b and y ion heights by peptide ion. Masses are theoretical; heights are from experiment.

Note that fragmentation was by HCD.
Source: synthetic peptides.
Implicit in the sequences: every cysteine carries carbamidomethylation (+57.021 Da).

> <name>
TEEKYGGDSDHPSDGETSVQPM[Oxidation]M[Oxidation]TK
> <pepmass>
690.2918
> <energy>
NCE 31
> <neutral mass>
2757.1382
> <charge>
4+
MZ, Int., annotation
1219.49, 97, b11
1082.43, 39, b10
1060.44, 15, b20 2+
997.41, 12, y18 2+
996.41, 39, b19 2+
953.44, 22, y8
946.87, 185, b18 2+
903.36, 102, b17 2+
880.37, 44, b8
866.41, 46, y7
852.83, 293, b16 2+
788.31, 157, b15 2+
767.34, 132, y6
765.34, 11, b7
759.80, 103, b14 2+
708.32, 22, b6
702.29, 11, b13 2+
651.30, 71, b5
639.28, 999, y5
610.25, 44, b11 2+
602.57, 18, b17 3+
568.89, 73, b16 3+
542.23, 42, y4
525.88, 9, b15 3+
488.24, 34, b4
433.71, 12, y7 2+
395.20, 65, y3
360.14, 80, b3
320.15, 196, y5 2+
248.16, 38, y2
231.10, 165, b2
147.11, 22, y1
END

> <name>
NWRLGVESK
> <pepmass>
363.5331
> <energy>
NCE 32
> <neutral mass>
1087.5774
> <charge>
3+
MZ, Int., annotation
855.45, 13, b7
788.46, 27, y7
726.40, 18, b6
632.36, 70, y6
627.34, 48, b5
519.28, 164, y5
487.77, 99, y8 2+
462.26, 73, y4
457.23, 45, b3
428.23, 11, b7 2+
394.73, 635, y7 2+
363.19, 282, y3
234.14, 999, y2
231.63, 20, y4 2+
229.12, 56, b3 2+
147.11, 658, y1
END

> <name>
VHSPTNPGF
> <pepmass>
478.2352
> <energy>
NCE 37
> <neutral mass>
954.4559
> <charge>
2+
MZ, Int., annotation
790.38, 49, b8
636.31, 821, b6
522.27, 113, b5
434.20, 15, y4
367.19, 9, b7 2+
324.17, 999, b3
320.16, 965, y3
318.66, 15, b6 2+
261.64, 11, b5 2+
237.13, 903, b2
223.11, 138, y2
166.09, 414, y1
END

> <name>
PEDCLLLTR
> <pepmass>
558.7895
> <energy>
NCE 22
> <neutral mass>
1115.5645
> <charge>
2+
MZ, Int., annotation
1019.52, 300, y8
890.48, 999, y7
841.41, 95, b7
775.45, 184, y6
728.33, 177, b6
615.42, 139, y5
615.24, 180, b5
502.33, 312, y4
502.16, 143, b4
389.25, 381, y3
342.13, 298, b3
276.17, 256, y2
227.10, 866, b2
175.12, 169, y1
END

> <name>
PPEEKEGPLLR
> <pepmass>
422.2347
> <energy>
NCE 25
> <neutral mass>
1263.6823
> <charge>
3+
MZ, Int., annotation
1070.58, 9, y9
941.54, 40, y8
812.50, 27, y7
767.36, 14, b7
710.34, 11, b6
684.40, 84, y6
584.32, 999, y10 2+
581.29, 56, b5
555.36, 186, y5
545.79, 8, b10 2+
535.80, 64, y9 2+
498.34, 87, y4
489.25, 10, b9 2+
471.27, 39, y8 2+
453.20, 35, b4
432.71, 5, b8 2+
406.75, 16, y7 2+
401.29, 48, y3
384.18, 38, b7 2+
355.67, 48, b6 2+
342.71, 1, y6 2+
324.16, 15, b3
291.15, 7, b5 2+
288.20, 48, y2
278.18, 34, y5 2+
249.67, 71, y4 2+
195.11, 20, b2
175.12, 32, y1
END

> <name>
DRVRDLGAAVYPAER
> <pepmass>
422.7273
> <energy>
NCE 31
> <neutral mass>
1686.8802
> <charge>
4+
MZ, Int., annotation
1053.58, 10, b10
954.51, 42, b9
734.38, 9, y6
642.33, 11, b5
635.31, 69, y5
608.83, 140, b11 2+
527.30, 885, b4
527.29, 885, b10 2+
477.76, 986, b9 2+
472.25, 999, y4
442.24, 138, b8 2+
406.72, 6, b7 2+
378.21, 7, b6 2+
375.20, 221, y3
321.67, 93, b5 2+
318.16, 32, y5 2+
304.16, 50, y2
264.16, 12, b4 2+
236.63, 319, y4 2+
175.12, 186, y1
END

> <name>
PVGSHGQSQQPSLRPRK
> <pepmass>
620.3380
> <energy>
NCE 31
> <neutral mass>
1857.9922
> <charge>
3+
MZ, Int., annotation
881.48, 235, y16 2+
831.94, 999, y15 2+
803.43, 152, y14 2+
759.92, 459, y13 2+
691.39, 732, y12 2+
662.88, 122, y11 2+
598.85, 74, y10 2+
595.78, 45, b12 2+
535.26, 59, b6
478.24, 118, b5
427.27, 65, y7 2+
400.27, 31, y3
341.18, 90, b4
254.15, 81, b3
197.13, 226, b2
147.11, 130, y1
END

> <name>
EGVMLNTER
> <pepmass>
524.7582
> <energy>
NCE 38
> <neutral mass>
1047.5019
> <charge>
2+
MZ, Int., annotation
919.47, 79, y8
763.38, 628, y6
632.34, 627, y5
519.25, 482, y4
405.21, 106, y3
304.16, 42, y2
286.14, 105, b3
187.07, 230, b2
175.12, 999, y1
END

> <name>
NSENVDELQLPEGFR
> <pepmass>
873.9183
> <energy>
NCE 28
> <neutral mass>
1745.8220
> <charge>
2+
MZ, Int., annotation
1416.71, 107, y12
1302.67, 95, y11
1203.60, 460, y10
1142.53, 58, b10
1088.57, 140, y9
1029.45, 49, b9
959.53, 215, y8
901.39, 59, b8
846.45, 280, y7
788.31, 53, b7
718.39, 388, y6
659.26, 38, b6
605.30, 999, y5
544.24, 167, b5
508.25, 32, y4
445.17, 160, b4
379.21, 88, y3
331.12, 126, b3
322.19, 19, y2
202.08, 155, b2
175.12, 67, y1
END

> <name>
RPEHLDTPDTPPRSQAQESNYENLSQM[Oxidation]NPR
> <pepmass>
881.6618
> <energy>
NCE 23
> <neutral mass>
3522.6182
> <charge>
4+
MZ, Int., annotation
1129.03, 192, b20 2+
1104.51, 104, y9
1072.01, 182, b19 2+
1061.50, 147, b9
1047.81, 134, y27 3+
1028.50, 221, b18 2+
975.47, 203, y8
963.97, 194, b17 2+
899.95, 108, b16 2+
861.42, 250, y7
850.39, 235, b22 3+
849.42, 94, b7
807.38, 257, b21 3+
748.34, 999, y6
715.01, 81, b19 3+
686.00, 157, b18 3+
661.31, 252, y5
642.99, 96, b17 3+
581.78, 117, b10 2+
533.25, 234, y4
531.25, 163, b9 2+
425.21, 70, b7 2+
386.21, 151, y3
374.69, 183, b6 2+
272.17, 365, y2
END

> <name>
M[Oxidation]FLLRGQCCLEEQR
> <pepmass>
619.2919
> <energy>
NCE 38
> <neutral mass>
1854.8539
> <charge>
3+
MZ, Int., annotation
1182.52, 18, b9
1179.49, 265, y9
1122.47, 31, y8
1022.49, 17, b8
994.41, 193, y7
862.46, 74, b7
854.92, 374, y13 2+
834.38, 273, y6
781.38, 850, y12 2+
724.84, 814, y11 2+
677.38, 19, b5
674.35, 478, y5
668.30, 224, y10 2+
561.26, 670, y4
432.22, 470, y3
408.20, 237, b3
303.18, 999, y2
295.11, 270, b2
175.12, 558, y1
END

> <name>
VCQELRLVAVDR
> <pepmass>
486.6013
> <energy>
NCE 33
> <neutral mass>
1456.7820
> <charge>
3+
MZ, Int., annotation
1069.58, 9, b9
899.48, 19, b7
786.39, 11, b6
679.86, 999, y11 2+
672.40, 38, y6
599.85, 747, y10 2+
559.32, 48, y5
535.82, 163, y9 2+
471.30, 176, y8 2+
460.25, 131, y4
450.24, 21, b7 2+
414.76, 22, y7 2+
393.70, 26, b6 2+
389.21, 21, y3
290.15, 18, y2
260.11, 80, b2
175.12, 250, y1
END

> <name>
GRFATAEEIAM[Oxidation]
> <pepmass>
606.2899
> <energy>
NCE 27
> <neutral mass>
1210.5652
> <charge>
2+
MZ, Int., annotation
1046.53, 931, b10
975.49, 998, b9
862.41, 904, b8
733.36, 188, b7
604.32, 71, b6
533.28, 58, b5
488.25, 86, b9 2+
431.71, 129, b8 2+
367.19, 18, b7 2+
350.17, 103, y3
237.09, 999, y2
214.13, 19, b2
166.05, 952, y1
END

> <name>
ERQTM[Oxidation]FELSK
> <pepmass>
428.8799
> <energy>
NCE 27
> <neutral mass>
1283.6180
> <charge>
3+
MZ, Int., annotation
938.40, 31, b7
871.42, 5, y7
809.36, 57, b6
770.38, 96, y6
662.29, 217, b5
623.34, 999, y5
578.29, 42, y9 2+
569.76, 5, b9 2+
515.26, 339, b4
476.27, 440, y4
469.71, 8, b7 2+
436.22, 35, y7 2+
414.21, 130, b3
405.18, 18, b6 2+
385.69, 31, y6 2+
347.23, 559, y3
331.65, 78, b5 2+
312.17, 84, y5 2+
286.15, 71, b2
258.13, 76, b4 2+
234.14, 448, y2
147.11, 212, y1
END